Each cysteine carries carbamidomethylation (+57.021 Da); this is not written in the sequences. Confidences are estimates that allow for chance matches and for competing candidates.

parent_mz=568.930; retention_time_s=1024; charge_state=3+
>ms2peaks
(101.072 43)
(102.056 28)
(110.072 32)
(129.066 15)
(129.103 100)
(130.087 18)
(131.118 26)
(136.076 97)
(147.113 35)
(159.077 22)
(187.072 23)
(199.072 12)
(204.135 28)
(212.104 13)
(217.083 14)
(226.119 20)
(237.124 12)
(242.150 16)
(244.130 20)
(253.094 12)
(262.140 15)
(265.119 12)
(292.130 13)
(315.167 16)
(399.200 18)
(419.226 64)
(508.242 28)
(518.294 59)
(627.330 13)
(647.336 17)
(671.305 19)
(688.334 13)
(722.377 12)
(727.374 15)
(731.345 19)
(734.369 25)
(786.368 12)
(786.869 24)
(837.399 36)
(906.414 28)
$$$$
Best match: DKTYYQGDSEVSQGK
How sure: 99%
Could also be: none found
Modified residues: none | Molecular formula: C72H109N19O29 | Theoretical neutral mass: 1703.7639 Da | Explained intensity: 71% | Bonds covered: 10 of 14 | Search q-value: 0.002 | Protein match: GRIP and coiled-coil domain-containing protein 2-like (LOC116301995, A0A6P8IJG5) | Residues whose order the peaks leave open: D1-K2, T3-Y4, G7-D8, S12-Q13
Ions assigned: 101.072 -> imm(Q), 102.056 -> imm(E), 129.103 -> y1-H2O, 130.087 -> y1-NH3, 136.076 -> imm(Y), 147.113 -> y1, 199.072 -> int(SE-H2O), 204.135 -> y2, 217.083 -> int(SE), 226.119 -> b2-H2O, 237.124 -> int(TY-CO), 244.130 -> b2, 265.119 -> int(TY), 292.130 -> int(YQ), 315.167 -> y3-NH3, 419.226 -> y4, 508.242 -> b4, 518.294 -> y5, 647.336 -> y6, 671.305 -> b5, 734.369 -> y7, 786.368 -> y14-H2O^2+, 786.869 -> y14-NH3^2+, 906.414 -> y9

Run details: Organism: Actinia fragacea. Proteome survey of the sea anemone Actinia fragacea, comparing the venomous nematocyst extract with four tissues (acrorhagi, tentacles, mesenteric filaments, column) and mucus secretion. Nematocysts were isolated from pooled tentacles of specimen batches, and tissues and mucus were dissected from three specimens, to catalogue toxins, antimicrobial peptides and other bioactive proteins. Recorded for this sample: extract: SDT buffer protein extract, trypsin digest. The sample was digested using trypsin. Acquisition details: instrument Q Exactive HF, fragmentation HCD.